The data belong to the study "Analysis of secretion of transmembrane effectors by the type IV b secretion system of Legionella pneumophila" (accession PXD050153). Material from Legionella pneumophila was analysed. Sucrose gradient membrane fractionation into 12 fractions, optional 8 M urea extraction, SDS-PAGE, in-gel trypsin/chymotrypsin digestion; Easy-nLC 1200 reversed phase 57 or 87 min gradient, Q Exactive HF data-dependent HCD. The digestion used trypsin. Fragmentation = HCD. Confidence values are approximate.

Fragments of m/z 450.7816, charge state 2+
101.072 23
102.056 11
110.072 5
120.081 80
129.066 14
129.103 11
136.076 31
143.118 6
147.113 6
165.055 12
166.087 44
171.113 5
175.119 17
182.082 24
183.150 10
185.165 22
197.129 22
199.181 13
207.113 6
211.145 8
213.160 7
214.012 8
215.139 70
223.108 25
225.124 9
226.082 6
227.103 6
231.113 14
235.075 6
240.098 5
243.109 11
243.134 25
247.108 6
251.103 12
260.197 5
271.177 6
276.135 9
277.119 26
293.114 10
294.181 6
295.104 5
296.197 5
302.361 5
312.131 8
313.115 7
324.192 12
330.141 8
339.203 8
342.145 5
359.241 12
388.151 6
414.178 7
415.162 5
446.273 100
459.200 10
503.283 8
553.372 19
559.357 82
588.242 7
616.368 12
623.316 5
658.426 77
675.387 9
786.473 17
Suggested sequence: EIVISALR
Confidence: 0.99
Bonds covered: 5 of 7; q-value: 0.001; Source protein: CDP-diacylglycerol--glycerol-3-phosphate 3-phosphatidyltransferase (pgsA, A0AAN5T222); Protein's organism: Legionella pneumophila; Observed mass: 899.549 Da; Order taken from the database: E1-I2, A6-L7
Fragment ions: a1 (102.06) | y1 (175.12) | a2 (215.14) | b2-H2O (225.12) | b2 (243.13) | y2-NH3 (271.18) | b3-H2O (324.19) | y3 (359.24) | y4 (446.27) | y5 (559.36) | y6 (658.43)